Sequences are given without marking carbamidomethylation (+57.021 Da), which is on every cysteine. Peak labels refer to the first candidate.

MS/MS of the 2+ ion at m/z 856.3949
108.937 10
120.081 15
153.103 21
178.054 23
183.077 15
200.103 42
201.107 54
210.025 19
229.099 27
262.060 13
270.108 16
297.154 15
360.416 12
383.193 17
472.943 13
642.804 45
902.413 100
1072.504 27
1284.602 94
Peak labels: 902.413 y8, 1284.602 y12, 642.804 y12(2+), 200.103 b2, 297.154 b3, 183.077 b2-NH3, 201.107 int. PM-CO, 229.099 int. PM, 270.108 int. PDG, 383.193 int. PDGL
Candidate peptides:
  AQPMPDGLPEDIEDGK: very likely
Chemical formula: C72H114N18O28S; Calculated monoisotopic mass: 1710.7771 Da; Error: -1.1 ppm; Bond coverage: 4 of 15; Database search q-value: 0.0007; Residues whose order the peaks leave open: A1-Q2, P5-L8, P9-K16

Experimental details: Digested with trypsin. The mass spectrometer used was Q Exactive, with HCD as the fragmentation method.